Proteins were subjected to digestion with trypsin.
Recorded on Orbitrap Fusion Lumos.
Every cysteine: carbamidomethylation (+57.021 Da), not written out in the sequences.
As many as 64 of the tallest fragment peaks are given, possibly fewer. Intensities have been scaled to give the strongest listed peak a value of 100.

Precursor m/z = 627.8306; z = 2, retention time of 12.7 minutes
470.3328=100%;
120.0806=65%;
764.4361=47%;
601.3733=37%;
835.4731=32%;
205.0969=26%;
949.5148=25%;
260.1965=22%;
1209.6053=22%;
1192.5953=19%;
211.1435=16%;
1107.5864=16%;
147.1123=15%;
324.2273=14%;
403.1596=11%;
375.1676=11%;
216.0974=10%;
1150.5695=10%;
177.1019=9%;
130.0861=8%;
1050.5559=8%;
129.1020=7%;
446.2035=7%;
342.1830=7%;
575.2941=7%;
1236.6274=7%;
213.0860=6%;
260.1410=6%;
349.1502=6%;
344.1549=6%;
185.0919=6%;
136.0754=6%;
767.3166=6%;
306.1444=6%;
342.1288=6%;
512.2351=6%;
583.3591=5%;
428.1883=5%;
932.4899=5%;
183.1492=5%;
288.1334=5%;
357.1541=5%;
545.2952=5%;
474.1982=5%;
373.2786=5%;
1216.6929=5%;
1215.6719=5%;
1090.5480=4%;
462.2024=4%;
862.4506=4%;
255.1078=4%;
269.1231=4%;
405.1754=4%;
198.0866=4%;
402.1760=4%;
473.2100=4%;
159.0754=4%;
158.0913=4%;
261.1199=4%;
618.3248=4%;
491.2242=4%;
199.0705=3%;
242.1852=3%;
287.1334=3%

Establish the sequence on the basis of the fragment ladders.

The uncharged mass of the precursor at m/z 627.8306 (2+) is 1253.647 Da.

y ladder, read from the C-terminal end, beginning with water plus a proton (19.018):
y1 147.1123: +128.0945 = K
y2 260.1965: +113.0842 = L/I
y3 373.2786: +113.0821 = L/I
y4 470.3328: +97.0542 = P
y5 601.3733: +131.0405 = M
y6 764.4361: +163.0628 = Y
y7 835.4731: +71.0370 = A
y8 949.5148: +114.0417 = N
y9 1050.5559: +101.0411 = T
y10 1107.5864: +57.0305 = G
Remainder from the last y ion to MH+: 147.07 = F

Beginning at a proton (1.007), read the b ions from the N-terminus:
b2 205.0969: +204.0896 = tentatively F + G, order unknown
b3 306.1444: +101.0475 = T
b5 491.2242: +185.0798 = tentatively A + N, or G + Q, order unknown

Result: FGTNAYMPLLK, 1253.648 Da (calculated). The ladders do not distinguish L from I.

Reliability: very high
Fragment annotation: imm F (120.0806) | y1-H2O (129.1020) | y1-NH3 (130.0861) | imm Y (136.0754) | y1 (147.1123) | GT internal (159.0754) | a2 (177.1019) | PL-CO internal (183.1492) | TN-H2O internal (198.0866) | b2 (205.0969) | PL internal (211.1435) | TN internal (216.0974) | y2-H2O (242.1852) | y2 (260.1965) | TNA-H2O internal (269.1231) | TNA internal (287.1334) | b3-H2O (288.1334) | b3 (306.1444) | PLL internal (324.2273) | MPL internal (342.1830) | GTNA internal (344.1549) | NAY internal (349.1502) | y3 (373.2786) | b4-H2O (402.1760) | b4-NH3 (403.1596) | y4 (470.3328) | b5-H2O (473.2100) | b5-NH3 (474.1982) | b5 (491.2242) | y10-H2O++ (545.2952) | y5 (601.3733) | y6 (764.4361) | b7-H2O (767.3166) | y7 (835.4731) | y8-NH3 (932.4899) | y8 (949.5148) | y9 (1050.5559) | y10 (1107.5864)